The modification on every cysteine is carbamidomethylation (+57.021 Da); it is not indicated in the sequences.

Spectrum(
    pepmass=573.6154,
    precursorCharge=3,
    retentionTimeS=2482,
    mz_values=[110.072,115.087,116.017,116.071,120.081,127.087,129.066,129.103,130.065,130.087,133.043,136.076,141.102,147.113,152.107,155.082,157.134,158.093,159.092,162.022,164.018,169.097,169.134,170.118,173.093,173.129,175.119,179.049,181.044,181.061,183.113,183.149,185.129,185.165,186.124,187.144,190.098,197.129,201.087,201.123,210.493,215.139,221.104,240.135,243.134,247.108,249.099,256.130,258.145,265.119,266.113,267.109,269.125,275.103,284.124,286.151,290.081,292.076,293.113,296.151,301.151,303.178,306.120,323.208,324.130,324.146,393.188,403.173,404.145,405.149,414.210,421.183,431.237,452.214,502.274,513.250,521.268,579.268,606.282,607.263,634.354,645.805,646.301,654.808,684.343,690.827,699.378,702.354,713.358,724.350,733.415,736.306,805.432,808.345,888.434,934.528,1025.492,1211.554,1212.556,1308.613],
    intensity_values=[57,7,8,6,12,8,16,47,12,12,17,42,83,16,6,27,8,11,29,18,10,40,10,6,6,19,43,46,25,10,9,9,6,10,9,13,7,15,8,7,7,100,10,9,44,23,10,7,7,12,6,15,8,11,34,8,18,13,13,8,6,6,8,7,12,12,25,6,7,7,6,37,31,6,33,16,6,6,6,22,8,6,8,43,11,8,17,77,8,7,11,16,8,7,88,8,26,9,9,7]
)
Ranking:
1) LEPAPGEHWEAAGAQR - confident, 99%
Modifications: none | Theoretical neutral mass: 1717.8172 Da | Mass error: +4.1 ppm | Share of listed intensity explained: 46% | Cleavages seen: 10 of 15 | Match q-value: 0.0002 | From protein: Dynein light chain Tctex-type 4 (Dynlt4, Q8CDY7) | Residues: 108-123 | Precursor neutral mass: 1717.824 Da
Fragment ions: 110.07 imm. H | 158.09 y1-NH3 | 159.09 imm. W | 175.12 y1 | 215.14 a2 | 243.13 b2 | 266.11 PGE-H2O internal | 284.12 PGE internal | 286.15 y2-NH3 | 303.18 y2 | 306.12 GEH-H2O internal | 324.13 GEH internal | 414.21 y4-NH3 | 421.18 PGEH internal | 431.24 y4 | 452.21 PAPGE internal | 502.27 y5 | 513.25 y9 2+ | 606.28 y11 2+ | 607.26 PGEHW internal | 645.81 y12-H2O 2+ | 646.30 y12-NH3 2+ | 654.81 y12 2+ | 684.34 y7-H2O | 702.35 y7 | 736.31 PGEHWE internal | 888.43 y8 | 1025.49 y9 | 1211.55 y11 | 1212.56 y11 M+1 | 1308.61 y12

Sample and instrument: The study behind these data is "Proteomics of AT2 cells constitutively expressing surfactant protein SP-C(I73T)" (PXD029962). Material from Mus musculus was analysed. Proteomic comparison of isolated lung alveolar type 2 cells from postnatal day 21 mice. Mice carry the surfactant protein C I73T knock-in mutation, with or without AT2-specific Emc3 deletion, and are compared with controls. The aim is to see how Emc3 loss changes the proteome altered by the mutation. Enzyme used for proteolysis: trypsin. Instrument: Q Exactive HF; fragmentation: HCD.